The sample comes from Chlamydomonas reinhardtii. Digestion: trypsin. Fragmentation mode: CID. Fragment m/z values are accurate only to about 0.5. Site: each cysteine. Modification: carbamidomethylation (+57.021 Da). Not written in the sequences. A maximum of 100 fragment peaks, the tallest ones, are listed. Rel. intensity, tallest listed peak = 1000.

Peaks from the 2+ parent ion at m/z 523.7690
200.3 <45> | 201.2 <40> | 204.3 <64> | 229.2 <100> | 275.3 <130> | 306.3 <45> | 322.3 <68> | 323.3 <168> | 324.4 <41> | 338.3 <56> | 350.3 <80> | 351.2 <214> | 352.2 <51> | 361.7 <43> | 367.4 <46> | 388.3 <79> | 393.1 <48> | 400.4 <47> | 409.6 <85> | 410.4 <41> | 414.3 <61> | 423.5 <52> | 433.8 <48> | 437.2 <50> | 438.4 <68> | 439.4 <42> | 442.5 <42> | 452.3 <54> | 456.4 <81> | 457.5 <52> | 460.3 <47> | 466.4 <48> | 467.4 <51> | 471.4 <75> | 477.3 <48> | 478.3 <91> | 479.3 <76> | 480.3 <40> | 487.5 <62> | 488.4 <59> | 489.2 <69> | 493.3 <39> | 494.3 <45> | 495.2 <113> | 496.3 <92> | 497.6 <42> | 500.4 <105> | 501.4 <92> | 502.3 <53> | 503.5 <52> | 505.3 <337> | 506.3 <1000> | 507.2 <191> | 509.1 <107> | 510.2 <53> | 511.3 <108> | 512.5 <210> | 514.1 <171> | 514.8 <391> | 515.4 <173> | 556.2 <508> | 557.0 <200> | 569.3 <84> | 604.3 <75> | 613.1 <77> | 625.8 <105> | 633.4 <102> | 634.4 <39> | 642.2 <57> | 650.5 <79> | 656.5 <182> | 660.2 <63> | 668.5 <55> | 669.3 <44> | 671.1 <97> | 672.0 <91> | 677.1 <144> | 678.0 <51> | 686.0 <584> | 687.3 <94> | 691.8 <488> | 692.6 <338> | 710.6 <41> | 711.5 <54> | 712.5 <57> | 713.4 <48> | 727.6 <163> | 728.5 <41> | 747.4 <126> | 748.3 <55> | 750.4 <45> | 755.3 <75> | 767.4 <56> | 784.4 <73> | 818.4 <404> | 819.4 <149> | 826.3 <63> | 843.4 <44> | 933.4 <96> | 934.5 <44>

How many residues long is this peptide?
Residue count: 10.

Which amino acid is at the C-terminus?
That is lysine (K).

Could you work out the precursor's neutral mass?
Neutral mass = 2 × (m/z − 1.00728) = 1045.523 Da.

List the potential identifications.
* LDANNMLAGK | secure, 99%

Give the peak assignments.
ion	m/z
b2+	229.2
y3+	275.3
y4+	388.3
b4+	414.3
b5-NH3+	511.3
prec-H2O++	514.8
y6+	633.4
y6+ iso1	634.4
b6-NH3+	642.2
y7+	747.4
y7+ iso1	748.3
b7-NH3+	755.3
y8+	818.4
y8+ iso1	819.4
b8-NH3+	826.3
b8+	843.4
y9+	933.4
y9+ iso1	934.5

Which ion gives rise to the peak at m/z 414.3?
m/z 414.3 represents b4+, namely the first 4 residues (LDAN), charge 1+.

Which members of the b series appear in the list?
b2, b4 and b8.